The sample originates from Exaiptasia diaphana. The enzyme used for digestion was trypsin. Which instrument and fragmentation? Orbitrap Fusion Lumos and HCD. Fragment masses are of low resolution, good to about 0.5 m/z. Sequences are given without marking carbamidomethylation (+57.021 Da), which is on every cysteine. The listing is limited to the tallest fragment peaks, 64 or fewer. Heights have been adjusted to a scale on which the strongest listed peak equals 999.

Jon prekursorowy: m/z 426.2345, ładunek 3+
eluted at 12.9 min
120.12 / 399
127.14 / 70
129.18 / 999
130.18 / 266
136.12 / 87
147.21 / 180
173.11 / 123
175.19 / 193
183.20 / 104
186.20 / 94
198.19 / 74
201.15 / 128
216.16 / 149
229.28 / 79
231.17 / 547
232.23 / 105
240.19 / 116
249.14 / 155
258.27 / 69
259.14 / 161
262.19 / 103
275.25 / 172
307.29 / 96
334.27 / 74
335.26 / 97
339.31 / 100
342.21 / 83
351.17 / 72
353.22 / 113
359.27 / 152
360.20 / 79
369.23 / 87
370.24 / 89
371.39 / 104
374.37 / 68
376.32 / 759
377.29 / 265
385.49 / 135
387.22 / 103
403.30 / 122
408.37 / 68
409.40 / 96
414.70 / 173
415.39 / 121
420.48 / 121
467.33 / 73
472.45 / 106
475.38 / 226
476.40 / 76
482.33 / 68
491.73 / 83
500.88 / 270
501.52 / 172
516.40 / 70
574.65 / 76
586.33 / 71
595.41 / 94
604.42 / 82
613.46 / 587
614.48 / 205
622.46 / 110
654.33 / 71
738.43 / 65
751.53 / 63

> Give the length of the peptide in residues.
Residue count: 12.

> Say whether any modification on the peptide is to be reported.
None.

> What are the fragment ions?
120.12 [imm F] | 129.18 [y1-H2O] | 147.21 [y1] | 201.15 [y2-NH3] | 249.14 [a2] | 258.27 [y3-NH3] | 259.14 [b2-H2O or y5^2] | 275.25 [y3] | 307.29 [y6^2] | 334.27 [b3] | 371.39 [y7^2] | 403.30 [y4] | 414.70 [y8^2] | 420.48 [p-H2O^3] | 472.45 [y9^2] | 500.88 [y10^2] | 516.40 [y5] | 574.65 [y11^2] | 613.46 [y6] | 614.48 [y6 iso1]

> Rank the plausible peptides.
1. EFGDSKPLKGAK (confidence 99%)

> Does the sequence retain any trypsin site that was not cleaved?
1; cleavage was missed after K9.